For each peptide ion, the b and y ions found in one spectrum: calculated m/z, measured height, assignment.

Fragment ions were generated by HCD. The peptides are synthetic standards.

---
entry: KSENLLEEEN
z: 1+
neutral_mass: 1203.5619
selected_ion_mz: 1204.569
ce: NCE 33
mz_array: [1072.516,943.473,814.430,685.388,572.304,520.189,459.220,391.146,345.177,262.103,216.134,133.061]
intensity_array: [45,47,72,100,84,5,22,4,16,6,7,6]
assignment: ["b9+","b8+","b7+","b6+","b5+","y4+","b4+","y3+","b3+","y2+","b2+","y1+"]

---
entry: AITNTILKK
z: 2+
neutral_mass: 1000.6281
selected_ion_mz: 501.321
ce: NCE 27
mz_array: [817.514,727.435,716.466,614.351,602.424,465.803,409.261,388.292,358.737,286.176,275.208,185.128,147.113]
intensity_array: [100,2,18,2,9,9,40,6,2,6,8,34,11]
assignment: ["y7+","b7+","y6+","b6+","y5+","y8++","y7++","y3+","y6++","b3+","y2+","b2+","y1+"]

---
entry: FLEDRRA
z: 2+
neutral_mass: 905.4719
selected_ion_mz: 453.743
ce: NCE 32
mz_array: [646.327,505.229,409.219,402.257,390.202,380.209,261.160,259.146,246.156]
intensity_array: [17,26,29,37,11,57,77,100,23]
assignment: ["y5+","b4+","b6++","y3+","b3+","y6++","b2+","y4++","y2+"]

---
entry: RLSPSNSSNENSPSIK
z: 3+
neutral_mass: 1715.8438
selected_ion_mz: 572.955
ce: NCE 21
mz_array: [1072.502,1062.506,975.474,943.459,888.442,829.416,785.876,774.399,742.384,729.334,680.821,655.352,645.357,637.292,593.776,588.778,541.309,536.755,531.757,531.314,488.241,472.233,444.725,444.282,415.212,387.703,371.696,357.224,347.229,328.180,323.182,271.158,270.192,260.197,227.642,147.113]
intensity_array: [6,10,33,13,100,35,4,62,50,2,10,81,100,37,12,8,37,79,25,50,27,10,42,56,10,8,77,40,8,12,4,4,8,6,2,31]
assignment: ["b10+","y10+","y9+","b9+","y8+","b8+","b15++","y7+","b7+","b14++","y13++","b6+","y6+","b12++","b11++","y11++","b5+","b10++","y10++","y5+","y9++","b9++","y8++","y4+","b8++","y7++","b7++","b3+","y3+","b6++","y6++","b5++","b2+","y2+","b4++","y1+"]

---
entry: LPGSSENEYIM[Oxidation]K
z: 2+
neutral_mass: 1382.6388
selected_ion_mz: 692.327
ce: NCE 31
mz_array: [1270.562,1173.509,1116.488,1090.505,1029.456,977.421,942.424,814.358,813.381,699.338,685.315,635.785,570.296,407.232,355.198,294.148,268.166,211.144,147.113]
intensity_array: [4,15,4,4,5,9,3,5,4,2,1,100,6,6,3,20,3,7,7]
assignment: ["y11+","y10+","y9+","b10+","y8+","b9+","y7+","b8+","y6+","y5+","b7+","y11++","y4+","y3+","b4+","y2+","b3+","b2+","y1+"]

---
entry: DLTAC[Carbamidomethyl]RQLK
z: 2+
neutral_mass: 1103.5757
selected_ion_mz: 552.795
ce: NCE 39
mz_array: [958.477,876.472,845.393,775.424,717.335,704.387,495.282,438.740,388.216,352.697,330.166,260.197,229.118,147.113]
intensity_array: [5,100,18,67,13,41,18,44,13,3,13,10,46,46]
assignment: ["b8+","y7+","b7+","y6+","b6+","y5+","y8++","y7++","y6++","y5++","b3+","y2+","b2+","y1+"]

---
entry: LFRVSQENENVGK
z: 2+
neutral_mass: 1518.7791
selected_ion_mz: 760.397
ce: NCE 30
mz_array: [1373.681,1316.659,1259.634,1217.591,1103.548,1004.464,974.505,860.462,731.420,703.855,660.331,658.833,630.321,609.299,603.361,552.270,546.288,516.329,487.756,417.246,303.203,261.160,204.134,147.113]
intensity_array: [26,56,6,60,48,7,21,24,14,7,9,16,16,23,6,26,9,7,6,34,30,5,100,28]
assignment: ["b12+","b11+","y11+","b10+","b9+","y9+","b8+","b7+","b6+","y12++","y6+","b11++","y11++","b10++","b5+","y10++","y5+","b4+","b8++","y4+","y3+","b2+","y2+","y1+"]

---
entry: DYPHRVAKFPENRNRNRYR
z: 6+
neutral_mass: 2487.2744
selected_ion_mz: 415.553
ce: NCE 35
mz_array: [687.859,670.841,608.326,607.331,574.308,557.793,550.629,517.789,507.931,458.908,447.563,383.543,382.717,372.198,338.182,304.667,279.098,175.119]
intensity_array: [11,19,7,15,15,7,19,7,37,81,19,100,11,11,11,7,7,48]
assignment: ["y10++","b11++","y4+","y14+++","y13+++","b9++","y12+++","y7++","y11+++","y10+++","b11+++","y8+++","y5++","b9+++","y2+","y4++","b2+","y1+"]

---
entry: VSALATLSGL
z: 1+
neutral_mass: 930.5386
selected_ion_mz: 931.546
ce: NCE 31
mz_array: [800.451,743.430,656.398,561.324,543.314,490.287,442.266,389.239,371.229,276.155,258.145,189.123,187.108,132.102]
intensity_array: [26,15,41,24,97,47,68,26,100,82,97,15,15,18]
assignment: ["b9+","b8+","b7+","y6+","b6+","y5+","b5+","y4+","b4+","y3+","b3+","y2+","b2+","y1+"]

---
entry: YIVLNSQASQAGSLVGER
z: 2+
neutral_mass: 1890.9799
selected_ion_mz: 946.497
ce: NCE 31
mz_array: [1615.840,1516.771,1403.687,1289.644,1202.612,1074.554,1003.517,916.485,889.478,818.441,788.426,717.389,690.382,660.367,603.350,573.336,489.307,460.251,376.223,361.183,304.162,277.155,175.119]
intensity_array: [8,22,53,47,29,67,68,21,1,1,37,40,4,9,4,9,7,15,54,40,3,100,14]
assignment: ["y16+","y15+","y14+","y13+","y12+","y11+","y10+","y9+","b8+","b7+","y8+","y7+","b6+","y6+","b5+","y5+","b4+","y4+","b3+","y3+","y2+","b2+","y1+"]